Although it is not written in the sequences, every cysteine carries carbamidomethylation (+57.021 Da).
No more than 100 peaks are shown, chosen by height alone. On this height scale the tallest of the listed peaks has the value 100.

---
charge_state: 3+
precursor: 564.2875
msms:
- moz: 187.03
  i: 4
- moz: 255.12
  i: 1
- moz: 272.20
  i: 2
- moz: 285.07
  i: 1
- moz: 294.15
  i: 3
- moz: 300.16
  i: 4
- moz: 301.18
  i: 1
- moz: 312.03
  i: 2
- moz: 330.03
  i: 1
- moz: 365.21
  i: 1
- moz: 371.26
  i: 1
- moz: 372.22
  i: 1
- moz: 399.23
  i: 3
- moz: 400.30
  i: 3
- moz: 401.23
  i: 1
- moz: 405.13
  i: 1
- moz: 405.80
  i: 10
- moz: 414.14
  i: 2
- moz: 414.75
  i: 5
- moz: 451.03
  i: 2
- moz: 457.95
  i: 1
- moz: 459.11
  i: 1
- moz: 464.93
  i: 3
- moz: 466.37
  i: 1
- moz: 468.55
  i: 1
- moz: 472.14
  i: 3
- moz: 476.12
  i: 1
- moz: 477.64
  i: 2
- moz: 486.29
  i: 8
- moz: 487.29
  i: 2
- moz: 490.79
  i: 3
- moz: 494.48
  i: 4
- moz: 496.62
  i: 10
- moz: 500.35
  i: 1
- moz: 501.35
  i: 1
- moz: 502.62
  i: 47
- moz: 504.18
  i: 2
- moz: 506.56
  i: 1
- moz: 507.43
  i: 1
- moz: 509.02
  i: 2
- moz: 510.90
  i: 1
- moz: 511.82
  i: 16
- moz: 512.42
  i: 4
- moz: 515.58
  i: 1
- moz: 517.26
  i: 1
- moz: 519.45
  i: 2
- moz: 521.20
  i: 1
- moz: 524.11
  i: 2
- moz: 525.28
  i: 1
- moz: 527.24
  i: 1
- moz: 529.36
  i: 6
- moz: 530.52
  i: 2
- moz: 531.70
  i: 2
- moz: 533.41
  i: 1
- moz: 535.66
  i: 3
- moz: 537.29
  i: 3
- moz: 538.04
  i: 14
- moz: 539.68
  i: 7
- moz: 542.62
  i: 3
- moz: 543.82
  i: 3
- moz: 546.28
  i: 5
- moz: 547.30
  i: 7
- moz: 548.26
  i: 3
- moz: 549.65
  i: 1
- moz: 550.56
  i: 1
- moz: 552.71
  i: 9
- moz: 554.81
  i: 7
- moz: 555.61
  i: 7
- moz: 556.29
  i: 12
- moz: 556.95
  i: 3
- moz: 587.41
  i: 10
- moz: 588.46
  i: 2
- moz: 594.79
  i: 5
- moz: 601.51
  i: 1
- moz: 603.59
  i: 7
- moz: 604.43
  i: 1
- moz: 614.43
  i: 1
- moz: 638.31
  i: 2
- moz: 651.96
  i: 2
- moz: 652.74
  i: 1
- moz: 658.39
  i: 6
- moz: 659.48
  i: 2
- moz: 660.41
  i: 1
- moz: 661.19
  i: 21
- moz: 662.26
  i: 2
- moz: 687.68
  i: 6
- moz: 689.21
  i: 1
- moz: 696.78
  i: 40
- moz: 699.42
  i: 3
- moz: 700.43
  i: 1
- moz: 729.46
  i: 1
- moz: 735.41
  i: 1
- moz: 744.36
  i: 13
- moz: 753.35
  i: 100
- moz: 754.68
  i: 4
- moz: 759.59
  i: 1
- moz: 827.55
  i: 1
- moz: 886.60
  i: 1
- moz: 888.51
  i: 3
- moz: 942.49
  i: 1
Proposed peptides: {"SVLADQGKSFATSSHR": "99%"}
Molecular formula: C71H115N23O25; Calculated monoisotopic mass: 1689.8434 Da; Matched intensity: 51%; Cleavages seen: 6 of 15; Neutral mass: 1689.841 Da; Residues the ladder does not order: S1-V2, D5-F10, T12-S13, S14-R16
Explained peaks: b2 (187.03), a3 (272.20), b3 (300.16), y3 (399.23), y14+++ (502.62), b11++ (552.71), y5 (587.41), y5 isotope (588.46), y6 (658.39), y6 isotope (659.48), y12++ (661.19), y13++ (696.78), y14-H2O++ or y14-NH3++ (744.36), y14++ (753.35)

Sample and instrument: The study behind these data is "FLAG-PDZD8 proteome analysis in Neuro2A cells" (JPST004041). Species of origin: Mus musculus. Anti-FLAG immunopurification from whole cell extracts, SDS-PAGE with silver staining, shotgun LC-MS/MS on an LTQ Orbitrap. Sample conditions: strain: Neuro2A; material: cells; extract: anti-FLAG immunoprecipitate, SDS-PAGE. Digestion of the proteins employed trypsin. Instrument | LTQ Orbitrap. Fragment m/z values are accurate only to about 0.5.